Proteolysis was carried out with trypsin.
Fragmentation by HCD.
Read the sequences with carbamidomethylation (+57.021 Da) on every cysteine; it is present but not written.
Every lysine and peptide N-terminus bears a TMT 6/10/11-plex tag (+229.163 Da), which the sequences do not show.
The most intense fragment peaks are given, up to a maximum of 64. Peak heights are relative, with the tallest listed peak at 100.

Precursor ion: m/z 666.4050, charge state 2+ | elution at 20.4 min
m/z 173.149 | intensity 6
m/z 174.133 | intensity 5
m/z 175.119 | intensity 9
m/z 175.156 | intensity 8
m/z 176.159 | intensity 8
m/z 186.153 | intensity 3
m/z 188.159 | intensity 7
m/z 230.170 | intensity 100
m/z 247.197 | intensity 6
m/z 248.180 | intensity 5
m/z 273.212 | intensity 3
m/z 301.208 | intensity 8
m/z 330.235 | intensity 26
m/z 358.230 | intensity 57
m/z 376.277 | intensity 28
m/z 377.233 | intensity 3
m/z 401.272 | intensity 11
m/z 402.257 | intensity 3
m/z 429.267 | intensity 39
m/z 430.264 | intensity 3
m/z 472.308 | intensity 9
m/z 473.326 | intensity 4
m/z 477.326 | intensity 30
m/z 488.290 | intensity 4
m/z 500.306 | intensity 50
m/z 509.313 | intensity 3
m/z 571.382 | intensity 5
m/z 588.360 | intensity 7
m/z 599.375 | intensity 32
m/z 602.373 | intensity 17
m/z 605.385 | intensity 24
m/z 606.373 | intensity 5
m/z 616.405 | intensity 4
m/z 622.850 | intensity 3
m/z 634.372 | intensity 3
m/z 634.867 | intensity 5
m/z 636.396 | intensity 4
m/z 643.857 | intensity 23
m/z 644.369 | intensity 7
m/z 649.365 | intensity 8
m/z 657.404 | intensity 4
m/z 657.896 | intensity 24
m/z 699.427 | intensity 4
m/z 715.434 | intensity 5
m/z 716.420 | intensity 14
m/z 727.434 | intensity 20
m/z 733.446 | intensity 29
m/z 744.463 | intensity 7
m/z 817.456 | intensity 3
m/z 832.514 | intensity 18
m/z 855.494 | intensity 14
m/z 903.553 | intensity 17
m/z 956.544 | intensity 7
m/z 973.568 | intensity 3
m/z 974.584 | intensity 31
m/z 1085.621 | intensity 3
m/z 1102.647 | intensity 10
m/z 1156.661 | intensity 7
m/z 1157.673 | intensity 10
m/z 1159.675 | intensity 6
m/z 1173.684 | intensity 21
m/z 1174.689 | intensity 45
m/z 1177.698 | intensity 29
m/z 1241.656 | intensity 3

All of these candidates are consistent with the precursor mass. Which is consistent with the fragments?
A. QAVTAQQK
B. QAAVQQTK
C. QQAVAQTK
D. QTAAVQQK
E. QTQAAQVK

B - QAAVQQTK.

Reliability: very high
Labelled peaks: {"y1": 376.277, "y2": 477.326, "y3": 605.385, "y4": 733.446, "y5": 832.514, "y6": 903.553, "y7": 974.584, "b1": 358.230, "b2": 429.267, "b3": 500.306, "b4": 599.375, "b5": 727.434, "b6": 855.494, "b7": 956.544, "y3-NH3": 588.360, "y4-H2O": 715.434, "y4-NH3": 716.420, "a1": 330.235, "a2": 401.272, "a3": 472.308, "a4": 571.382, "parent-H2O²⁺": 657.404, "parent-NH3²⁺": 657.896, "whole tag": 230.170}